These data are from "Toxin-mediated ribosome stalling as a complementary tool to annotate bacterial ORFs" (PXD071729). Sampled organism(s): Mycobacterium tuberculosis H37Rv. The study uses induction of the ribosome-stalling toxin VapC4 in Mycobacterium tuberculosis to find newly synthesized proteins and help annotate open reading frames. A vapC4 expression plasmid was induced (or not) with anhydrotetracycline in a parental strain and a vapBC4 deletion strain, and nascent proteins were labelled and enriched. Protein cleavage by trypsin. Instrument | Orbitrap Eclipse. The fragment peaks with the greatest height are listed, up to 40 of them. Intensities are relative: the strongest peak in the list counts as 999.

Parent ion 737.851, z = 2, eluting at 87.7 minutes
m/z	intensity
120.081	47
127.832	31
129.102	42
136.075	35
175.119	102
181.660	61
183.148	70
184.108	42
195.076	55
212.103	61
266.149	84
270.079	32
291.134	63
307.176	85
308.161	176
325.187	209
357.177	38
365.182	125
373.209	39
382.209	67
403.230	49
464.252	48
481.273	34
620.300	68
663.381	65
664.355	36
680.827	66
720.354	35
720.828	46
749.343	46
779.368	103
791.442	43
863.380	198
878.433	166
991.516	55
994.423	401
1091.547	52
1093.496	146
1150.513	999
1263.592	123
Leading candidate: NPIGVMNEC(cam)WVR
Confidence: secure, 99%
Chemical formula: C63H99N19O18S2
Matched intensity: 72%
Backbone bonds with an ion: 9 of 11
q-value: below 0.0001
Protein match: Conserved protein (Rv3099c, O05777)
Organism: Mycobacterium tuberculosis
Residues the ladder does not order: C9-V11
Matched peaks: [(175.119, "y1"), (184.108, "a2"), (195.076, "b2-17"), (212.103, "b2"), (307.176, "b3-18"), (308.161, "b3-17"), (325.187, "b3"), (365.182, "b4-17"), (382.209, "b4"), (464.252, "b5-17"), (481.273, "b5"), (620.300, "y4"), (680.827, "y11^2+"), (749.343, "y5"), (863.380, "y6"), (994.423, "y7"), (1093.496, "y8"), (1150.513, "y9"), (1263.592, "y10")]
Another precursor seems to contribute: LGEHNIDVLEGNEQFINAAK/3 at m/z 737.71, with y4 403.230, y6 663.381, b7 779.368, y7 791.442, b8 878.433, b9 991.516, y10 1091.547